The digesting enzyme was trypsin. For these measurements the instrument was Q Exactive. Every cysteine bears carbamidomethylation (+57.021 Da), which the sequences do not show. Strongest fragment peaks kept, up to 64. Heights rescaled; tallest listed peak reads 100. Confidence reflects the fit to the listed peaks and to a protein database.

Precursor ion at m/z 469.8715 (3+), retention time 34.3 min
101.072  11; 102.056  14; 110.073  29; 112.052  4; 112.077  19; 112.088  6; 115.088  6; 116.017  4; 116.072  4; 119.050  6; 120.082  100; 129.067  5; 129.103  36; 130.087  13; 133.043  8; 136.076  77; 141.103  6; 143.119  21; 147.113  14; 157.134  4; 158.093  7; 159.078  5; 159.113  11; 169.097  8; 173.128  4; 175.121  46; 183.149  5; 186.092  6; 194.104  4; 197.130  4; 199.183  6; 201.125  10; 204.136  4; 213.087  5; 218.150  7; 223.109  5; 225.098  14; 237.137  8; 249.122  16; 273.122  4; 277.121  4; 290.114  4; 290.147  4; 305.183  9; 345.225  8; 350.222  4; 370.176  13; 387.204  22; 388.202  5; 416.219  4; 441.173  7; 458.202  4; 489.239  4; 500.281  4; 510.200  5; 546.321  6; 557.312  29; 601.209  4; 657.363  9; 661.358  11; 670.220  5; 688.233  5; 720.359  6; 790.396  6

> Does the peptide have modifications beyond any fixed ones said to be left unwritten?
The answer is no.

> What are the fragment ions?
  102.06 immonium E
  110.07 immonium H
  112.09 immonium R-NH3
  133.04 immonium C(cam)
  136.08 immonium Y
  158.09 y(1)-NH3
  175.12 y(1)
  194.10 y(3)++
  225.10 b(2)
  273.12 y(2)-NH3
  290.15 y(2)
  370.18 y(3)-NH3
  387.20 y(3)
  441.17 b(4)
  500.28 y(4)
  557.31 y(5)
  601.21 b(5)
  670.22 b(6)-H2O
  688.23 b(6)
  720.36 y(6)

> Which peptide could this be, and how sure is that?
{"HSSECSYGLPDR": "almost certain, 99%"}

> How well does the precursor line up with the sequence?
theoretical_mz=469.8701; error=+3.0 ppm.

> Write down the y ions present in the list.
y1, y2, y3, y4, y5 and y6.